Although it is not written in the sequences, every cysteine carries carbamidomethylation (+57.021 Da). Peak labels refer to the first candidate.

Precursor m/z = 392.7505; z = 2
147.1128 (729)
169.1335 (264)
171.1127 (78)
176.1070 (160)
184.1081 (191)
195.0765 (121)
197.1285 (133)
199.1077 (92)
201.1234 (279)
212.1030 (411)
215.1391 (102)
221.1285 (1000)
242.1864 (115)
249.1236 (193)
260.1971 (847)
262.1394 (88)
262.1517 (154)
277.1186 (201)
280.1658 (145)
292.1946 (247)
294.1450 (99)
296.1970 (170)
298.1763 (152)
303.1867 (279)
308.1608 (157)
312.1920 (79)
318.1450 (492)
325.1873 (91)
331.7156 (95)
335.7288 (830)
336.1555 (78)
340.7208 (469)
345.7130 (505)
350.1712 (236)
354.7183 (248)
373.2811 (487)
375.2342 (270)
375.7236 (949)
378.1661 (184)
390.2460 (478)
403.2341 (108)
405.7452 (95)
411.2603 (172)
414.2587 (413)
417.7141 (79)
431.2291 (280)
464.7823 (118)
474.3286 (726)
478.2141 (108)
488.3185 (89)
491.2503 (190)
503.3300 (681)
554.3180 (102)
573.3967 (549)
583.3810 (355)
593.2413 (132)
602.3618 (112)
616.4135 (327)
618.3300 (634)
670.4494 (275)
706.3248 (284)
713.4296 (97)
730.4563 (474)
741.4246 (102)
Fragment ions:
147.1128	y1
260.1971	y2
373.2811	y3
474.3286	y4
573.3967	y5
670.4494	y6
335.7288	y6(2+)
212.1030	b2
242.1864	y2-H2O
195.0765	b2-NH3
294.1450	b3-NH3
184.1081	a2
280.1658	PVT-H2O internal
298.1763	PVT internal
411.2603	PVTL internal
Sequence: NPVTLLK
Confidence in the match: 99%
Mods: none; Chemical formula: C36H65N9O10; Precursor mass error: +1.3 ppm; Source protein: Spindle and kinetochore-associated protein 2 (SKA2, Q8WVK7); Organism: Homo sapiens
Apparently also in the isolation window: TFTPNIISRK [z=3] - b2 249.1236, b3 350.1712, y3 390.2460, y4 503.3300, y5 616.4135, y6 730.4563

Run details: The study's record names Homo sapiens and Mus musculus. Sample details: genotype: JMJD5 catalytically dead mutant. The sample was digested using trypsin. Precursors were fragmented using HCD; instrument: Orbitrap Fusion Lumos.